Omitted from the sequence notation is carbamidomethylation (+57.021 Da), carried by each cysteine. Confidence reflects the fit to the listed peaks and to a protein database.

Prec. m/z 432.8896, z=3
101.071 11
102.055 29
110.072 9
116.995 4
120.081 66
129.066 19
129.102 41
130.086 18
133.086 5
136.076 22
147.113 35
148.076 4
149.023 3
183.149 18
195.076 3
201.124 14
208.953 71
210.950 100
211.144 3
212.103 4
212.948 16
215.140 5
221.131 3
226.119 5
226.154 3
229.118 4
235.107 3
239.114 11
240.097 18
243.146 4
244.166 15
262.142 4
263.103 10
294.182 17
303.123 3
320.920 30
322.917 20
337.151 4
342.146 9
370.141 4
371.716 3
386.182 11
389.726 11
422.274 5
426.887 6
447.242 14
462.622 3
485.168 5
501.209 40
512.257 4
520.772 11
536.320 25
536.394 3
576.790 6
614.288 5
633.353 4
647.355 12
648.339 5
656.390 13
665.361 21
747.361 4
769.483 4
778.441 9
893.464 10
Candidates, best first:
1) QQFDLENKFK: almost certain
Modified residues: none; Molecular formula: C59H89N15O18; Precursor error: -3.1 ppm; Share of listed intensity explained: 52%; From protein: Phosphoglucomutase-1 (PGM1, P36871); Taxon: Homo sapiens; Precursor neutral mass: 1295.647 Da; Order not fixed by the main ion series: none
Peak assignments:
- a1, 101.071
- imm. E, 102.055
- imm. F, 120.081
- y1-H2O, 129.102
- y1-NH3, 130.086
- y1, 147.113
- internal-DL-CO, 201.124
- internal-DL, 229.118
- internal-FD-CO, 235.107
- b2-H2O, 239.114
- b2-NH3, 240.097
- internal-NK, 243.146
- internal-FD, 263.103
- y2, 294.182
- b3-H2O, 386.182
- y6 2+, 389.726
- y3, 422.274
- precursor-H2O 3+, 426.887
- y7 2+, 447.242
- b4-H2O, 501.209
- y8-NH3 2+, 512.257
- y8 2+, 520.772
- y4, 536.320
- b5-H2O, 614.288
- y5-H2O, 647.355
- y5-NH3, 648.339
- y5, 665.361
- y6, 778.441
- y7, 893.464

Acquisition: Sample source (organism): Homo sapiens. Proteins were proteolysed with trypsin. Fragment ions were generated by HCD.